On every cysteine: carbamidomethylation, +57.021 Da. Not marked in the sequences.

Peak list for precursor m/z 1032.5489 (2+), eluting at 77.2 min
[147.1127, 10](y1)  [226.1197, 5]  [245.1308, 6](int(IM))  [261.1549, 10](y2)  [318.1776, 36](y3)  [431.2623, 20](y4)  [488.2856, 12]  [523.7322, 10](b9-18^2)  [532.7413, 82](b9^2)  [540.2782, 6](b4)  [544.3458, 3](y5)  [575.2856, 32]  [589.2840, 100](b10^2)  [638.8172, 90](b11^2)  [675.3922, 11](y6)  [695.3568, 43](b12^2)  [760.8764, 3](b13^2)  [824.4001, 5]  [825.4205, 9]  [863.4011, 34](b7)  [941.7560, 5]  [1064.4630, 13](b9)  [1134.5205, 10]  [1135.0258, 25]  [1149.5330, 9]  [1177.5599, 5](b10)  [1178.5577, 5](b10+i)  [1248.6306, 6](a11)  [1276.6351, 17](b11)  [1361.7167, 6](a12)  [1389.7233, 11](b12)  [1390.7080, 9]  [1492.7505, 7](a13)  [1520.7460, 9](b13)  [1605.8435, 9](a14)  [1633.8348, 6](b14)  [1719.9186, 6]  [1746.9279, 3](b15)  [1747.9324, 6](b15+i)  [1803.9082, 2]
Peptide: [Delta:H(2)C(2)]-ELRDHADSNIVIMLIGNK
Certainty: uncertain, 45%

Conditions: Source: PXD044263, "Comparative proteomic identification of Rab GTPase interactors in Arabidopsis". Sampled organism(s): Arabidopsis thaliana. Sample conditions: strain: Col-0; material: roots; treatment: naphthyl acetic acid; dose: 5 µM; time: 3 days after treatment (17 days growth); medium: 0.3x Murashige and Skoog, 1% sucrose, liquid; extract: anti-GFP co-immunoprecipitation of crosslinked microsomes. Protease for the digest: trypsin. MS used: Q Exactive.